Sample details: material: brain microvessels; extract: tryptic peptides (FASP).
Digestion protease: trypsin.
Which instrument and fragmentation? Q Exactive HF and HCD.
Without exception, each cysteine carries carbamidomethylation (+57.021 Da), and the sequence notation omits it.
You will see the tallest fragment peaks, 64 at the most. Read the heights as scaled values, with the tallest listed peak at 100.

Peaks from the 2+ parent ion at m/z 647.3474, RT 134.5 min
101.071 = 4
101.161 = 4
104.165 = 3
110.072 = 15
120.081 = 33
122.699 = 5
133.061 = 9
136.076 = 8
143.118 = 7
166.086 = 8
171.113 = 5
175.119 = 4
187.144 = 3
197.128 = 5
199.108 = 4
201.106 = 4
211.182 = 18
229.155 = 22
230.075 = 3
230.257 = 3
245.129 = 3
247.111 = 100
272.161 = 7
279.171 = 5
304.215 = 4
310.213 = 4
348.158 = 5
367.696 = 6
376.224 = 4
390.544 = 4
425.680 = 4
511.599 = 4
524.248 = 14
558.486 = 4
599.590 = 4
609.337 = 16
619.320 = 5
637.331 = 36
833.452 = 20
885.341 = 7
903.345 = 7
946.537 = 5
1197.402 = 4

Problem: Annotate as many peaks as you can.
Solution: 247.111 -> y2 +PM, 348.158 -> y3 +T, 524.248 -> b5, 637.331 -> b6 +L, 367.696 -> b7++ +P, 833.452 -> b8 +V, 946.537 -> b9 +I, 619.320 -> b6-H2O, 609.337 -> a6, 143.118 -> internal GL-CO, 171.113 -> internal GL, 197.128 -> internal PV, 199.108 -> internal TP, 310.213 -> internal LPV, 110.072 -> Imm-H

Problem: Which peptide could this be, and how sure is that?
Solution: HSEGLLPVITPM
Conf.: 99%

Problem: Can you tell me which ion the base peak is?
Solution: The peak at m/z 247.111 is assigned to y2, which represents the last 2 residues (PM), charge 1+.

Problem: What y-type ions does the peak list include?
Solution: y2 and y3.

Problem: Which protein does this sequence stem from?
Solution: Sodium-coupled neutral amino acid transporter 3 (SLC38A3, Q99624), residues 18 to 29.

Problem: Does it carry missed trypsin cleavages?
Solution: No.